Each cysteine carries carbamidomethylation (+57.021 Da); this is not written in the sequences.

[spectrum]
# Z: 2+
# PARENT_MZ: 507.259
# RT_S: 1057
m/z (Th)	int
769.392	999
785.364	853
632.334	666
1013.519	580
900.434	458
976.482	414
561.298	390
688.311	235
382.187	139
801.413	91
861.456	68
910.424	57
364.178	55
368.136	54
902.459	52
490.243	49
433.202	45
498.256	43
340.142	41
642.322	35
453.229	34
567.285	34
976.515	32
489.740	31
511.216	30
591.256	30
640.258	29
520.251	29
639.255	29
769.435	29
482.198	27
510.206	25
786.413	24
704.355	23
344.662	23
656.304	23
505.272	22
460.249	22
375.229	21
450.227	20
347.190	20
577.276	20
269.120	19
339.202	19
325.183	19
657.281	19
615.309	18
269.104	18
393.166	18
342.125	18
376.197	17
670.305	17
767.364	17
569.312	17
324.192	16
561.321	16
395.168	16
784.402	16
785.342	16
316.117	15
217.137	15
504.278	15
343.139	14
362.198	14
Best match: LMHAGESIR, probability 99%
Modified residues: none
Elemental formula: C42H72N14O13S
Monoisotopic mass: 1012.5124 Da
Explained intensity: 56%
From protein: S-(hydroxymethyl)glutathione dehydrogenase (CCNA_02601, A0A0H3CCJ0)
Protein positions: 356-364
Organism: Caulobacter vibrioides
Measured neutral mass: 1012.503 Da
Peptide ends: one end was not made by the enzyme
Marked peaks:
217.137	a2
269.104	int. MH
340.142	int. MHA
364.178	b3-H2O
375.229	y3
376.197	y7-H2O++
382.187	b3
395.168	int. HAGE
453.229	b4
498.256	precursor-H2O++
504.278	y4
561.298	y5
615.309	y6-NH3
632.334	y6
769.392	y7
900.434	y8
1013.519	precursor

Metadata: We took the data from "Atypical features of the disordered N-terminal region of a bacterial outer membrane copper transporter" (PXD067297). Sample organism: Caulobacter vibrioides NA1000. Recorded for this sample: strain: NA1000; medium: PYE. Cleavage enzyme: trypsin. These spectra were measured on timsTOF Pro.